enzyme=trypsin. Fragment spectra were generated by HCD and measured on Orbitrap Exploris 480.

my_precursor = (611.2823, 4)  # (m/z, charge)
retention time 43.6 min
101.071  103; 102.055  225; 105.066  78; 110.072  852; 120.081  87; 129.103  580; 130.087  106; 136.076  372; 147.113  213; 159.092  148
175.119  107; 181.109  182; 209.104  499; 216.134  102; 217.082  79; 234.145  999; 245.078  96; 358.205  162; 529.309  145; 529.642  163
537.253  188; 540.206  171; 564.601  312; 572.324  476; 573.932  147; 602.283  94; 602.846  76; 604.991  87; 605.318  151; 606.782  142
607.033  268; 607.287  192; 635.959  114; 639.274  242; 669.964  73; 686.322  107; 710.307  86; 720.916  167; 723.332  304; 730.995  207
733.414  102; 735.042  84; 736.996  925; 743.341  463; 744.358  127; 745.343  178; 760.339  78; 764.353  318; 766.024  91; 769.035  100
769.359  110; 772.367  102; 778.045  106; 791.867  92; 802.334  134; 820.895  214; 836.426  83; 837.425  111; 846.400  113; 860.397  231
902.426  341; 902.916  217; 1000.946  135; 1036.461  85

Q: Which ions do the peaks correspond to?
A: y2 = 234.15 | b19³⁺ = 737.00 | H immonium = 110.07 | y1-H2O = 129.10 | b2 = 209.10 | b13²⁺ = 743.34 | Y immonium = 136.08 | y15²⁺ = 902.43 | y13²⁺ = 764.35 | y6 = 723.33 | prec-NH3⁴⁺ = 607.03 | b6 = 639.27 | y7 = 860.40 | E immonium = 102.06 | y14²⁺ = 820.90 | y1 = 147.11 | prec-NH3⁴⁺ M+1 = 607.29 | y5 = 537.25 | a2 = 181.11 | y19³⁺ = 745.34 | b5 = 540.21 | W immonium = 159.09 | b15³⁺ = 573.93 | prec-H2O⁴⁺ = 606.78 | b7 = 802.33 | b16³⁺ = 635.96 | b12²⁺ = 686.32 | y1-NH3 = 130.09 | Q immonium = 101.07 | y2-H2O = 216.13 | int DE = 245.08 | b14²⁺ = 791.87 | int DE-CO = 217.08

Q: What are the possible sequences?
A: {"HASDEVYLGQRDNPHWTSDSK": 0.99}

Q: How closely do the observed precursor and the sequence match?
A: Against the calculated m/z of 611.2822, the error is +0.2 ppm.

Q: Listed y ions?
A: y1, y2, y5, y6, y7, y13, y14, y15 and y19.